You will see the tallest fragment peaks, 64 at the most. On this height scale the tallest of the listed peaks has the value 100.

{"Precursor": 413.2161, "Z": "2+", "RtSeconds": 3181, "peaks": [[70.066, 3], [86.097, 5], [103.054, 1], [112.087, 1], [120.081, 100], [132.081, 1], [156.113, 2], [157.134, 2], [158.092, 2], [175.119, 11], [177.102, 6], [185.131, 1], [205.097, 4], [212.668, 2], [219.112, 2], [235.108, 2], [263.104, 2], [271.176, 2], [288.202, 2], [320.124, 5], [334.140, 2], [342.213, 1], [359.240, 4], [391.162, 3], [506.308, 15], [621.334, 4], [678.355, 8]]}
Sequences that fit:
* FGDFAIR (confidence 0.99)
Calculated monoisotopic mass: 824.4181 Da; Precursor mass error: -0.5 ppm; Matched intensity: 94%; Cleavages seen: 6 of 6; Measured neutral mass: 824.418 Da; Cleavage: one end was not made by the enzyme
Peaks accounted for:
120.081 → immonium F
506.308 → y4+
175.119 → y1+
678.355 → y6+
177.102 → a2+
86.097 → immonium L/I
320.124 → b3+
359.240 → y3+
205.097 → b2+
621.334 → y5+
391.162 → int. GDFA
271.176 → y2-NH3+
235.108 → int. DF-CO
158.092 → y1-NH3+
219.112 → int. FA
263.104 → int. DF
288.202 → y2+
334.140 → int. DFA
342.213 → y3-NH3+
112.087 → immonium R-NH3

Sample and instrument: Organism of origin: Hyphomicrobium sp. MC8b. Sample conditions: strain: MC8b; material: cells; medium: mineral minimal medium; time: exponential phase; genome: PRJEB40967. Digest: trypsin. The instrument was Q Exactive HF.